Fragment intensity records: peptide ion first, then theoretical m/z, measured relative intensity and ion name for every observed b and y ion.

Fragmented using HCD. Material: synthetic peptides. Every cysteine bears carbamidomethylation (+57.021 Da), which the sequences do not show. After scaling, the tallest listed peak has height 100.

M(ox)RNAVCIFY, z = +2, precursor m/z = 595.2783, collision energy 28
182.081; 43 = y1+
294.650; 4 = b5++
329.150; 69 = y2+
374.665; 39 = b6++
418.187; 1 = b3+
431.207; 15 = b7++
442.234; 1 = y3+
489.224; 6 = b4+
504.741; 6 = b8++
588.292; 35 = b5+
602.264; 2 = y4+
748.323; 56 = b6+
861.407; 100 = b7+
1008.475; 23 = b8+

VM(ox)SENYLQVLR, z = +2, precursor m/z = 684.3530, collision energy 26
175.119; 9 = y1+
247.111; 40 = b2+
288.203; 12 = y2+
334.143; 6 = b3+
387.271; 13 = y3+
463.186; 4 = b4+
515.330; 18 = y4+
561.301; 1 = y9++
577.229; 3 = b5+
628.414; 21 = y5+
634.819; 18 = y10++
740.292; 4 = b6+
791.477; 12 = y6+
853.376; 2 = b7+
905.520; 22 = y7+
981.435; 3 = b8+
1034.563; 12 = y8+
1080.503; 2 = b9+
1121.595; 100 = y9+
1193.587; 1 = b10+
1268.630; 2 = y10+

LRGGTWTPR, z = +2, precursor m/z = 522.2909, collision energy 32
175.119; 84 = y1+
270.192; 26 = b2+
272.172; 33 = y2+
327.214; 4 = b3+
336.185; 4 = b6++
373.219; 7 = y3+
485.283; 6 = b5+
559.299; 10 = y4+
660.346; 8 = y5+
671.362; 22 = b6+
717.368; 11 = y6+
772.410; 52 = b7+
774.389; 100 = y7+

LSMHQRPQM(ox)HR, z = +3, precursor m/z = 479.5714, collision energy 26
175.119; 23 = y1+
201.123; 18 = b2+
377.195; 6 = b6++
420.716; 18 = y6++
469.223; 5 = b4+
484.746; 66 = y7++
553.275; 100 = y8++
618.795; 85 = y9++
631.798; 13 = b10++
662.312; 97 = y10++

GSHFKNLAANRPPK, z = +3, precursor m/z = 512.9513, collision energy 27
145.061; 5 = b2+
147.113; 6 = y1+
244.166; 5 = y2+
282.120; 34 = b3+
336.167; 9 = b6++
341.218; 21 = y3+
341.703; 19 = y6++
377.222; 26 = y7++
392.709; 49 = b7++
428.227; 96 = b8++
429.188; 18 = b4+
433.764; 11 = y8++
463.746; 12 = b9++
490.785; 12 = y9++
497.319; 11 = y4+
520.767; 2 = b10++
554.833; 35 = y10++
557.283; 11 = b5+
598.818; 31 = b11++
611.362; 70 = y5+
628.367; 100 = y11++
647.344; 9 = b12++
671.326; 12 = b6+
695.871; 6 = b13++
696.897; 26 = y12++
753.437; 77 = y7+
784.410; 11 = b7+
855.447; 8 = b8+
866.521; 8 = y8+
980.564; 6 = y9+

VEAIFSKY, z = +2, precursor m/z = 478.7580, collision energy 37
182.081; 8 = y1+
229.118; 100 = b2+
300.155; 31 = b3+
310.176; 50 = y2+
397.208; 36 = y3+
544.277; 33 = y4+
657.361; 9 = y5+
728.398; 12 = y6+
857.440; 6 = y7+

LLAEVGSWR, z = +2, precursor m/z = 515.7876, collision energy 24
175.119; 1 = y1+
227.175; 46 = b2+
298.213; 12 = b3+
302.664; 1 = y5++
361.198; 2 = y2+
367.185; 1 = y6++
402.704; 4 = y7++
427.255; 12 = b4+
448.230; 5 = y3+
459.246; 4 = y8++
505.252; 45 = y4+
526.324; 6 = b5+
583.345; 1 = b6+
604.320; 31 = y5+
670.377; 1 = b7+
733.363; 24 = y6+
804.400; 100 = y7+
856.456; 1 = b8+
917.484; 8 = y8+

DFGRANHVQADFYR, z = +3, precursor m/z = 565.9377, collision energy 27
175.119; 6 = y1+
263.103; 2 = b2+
338.182; 3 = y2+
399.686; 92 = b7++
449.220; 40 = b8++
449.725; 24 = y7++
476.225; 1 = b4+
485.251; 19 = y3+
513.249; 29 = b9++
518.254; 5 = y8++
548.768; 8 = b10++
575.275; 1 = y9++
600.278; 13 = y4+
606.281; 17 = b11++
610.794; 2 = y10++
661.305; 15 = b6+
671.315; 43 = y5+
679.815; 5 = b12++
717.355; 10 = y12++
761.347; 1 = b13++
798.364; 42 = b7+
799.373; 100 = y6+
897.433; 6 = b8+
898.442; 16 = y7+

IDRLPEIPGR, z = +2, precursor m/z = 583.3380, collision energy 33
175.119; 27 = y1+
229.118; 14 = b2+
298.182; 4 = b5++
329.193; 14 = y3+
334.690; 3 = y6++
385.219; 25 = b3+
442.277; 27 = y4+
469.283; 100 = y8++
496.282; 3 = b9++
498.303; 9 = b4+
724.399; 28 = b6+
781.457; 27 = y7+
837.483; 22 = b7+
991.557; 8 = b9+

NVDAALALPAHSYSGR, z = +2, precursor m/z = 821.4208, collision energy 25
175.119; 1 = y1+
214.119; 10 = b2+
232.140; 1 = y2+
319.172; 2 = y3+
329.146; 10 = b3+
400.183; 14 = b4+
437.712; 2 = y8++
471.220; 24 = b5+
482.236; 2 = y4+
494.254; 2 = y9++
529.773; 2 = y10++
569.268; 6 = y5+
584.304; 17 = b6+
586.315; 6 = y11++
621.833; 5 = y12++
655.341; 27 = b7+
657.352; 9 = y13++
706.327; 4 = y6+
714.865; 13 = y14++
734.365; 1 = b15++
764.399; 2 = y15++
768.425; 17 = b8+
777.364; 3 = y7+
865.478; 1 = b9+
874.417; 100 = y8+
936.515; 1 = b10+
987.501; 27 = y9+
1058.538; 30 = y10+
1073.574; 1 = b11+
1160.606; 1 = b12+
1171.622; 14 = y11+
1242.659; 7 = y12+
1313.696; 3 = y13+
1323.669; 1 = b13+
1410.701; 1 = b14+
1428.723; 6 = y14+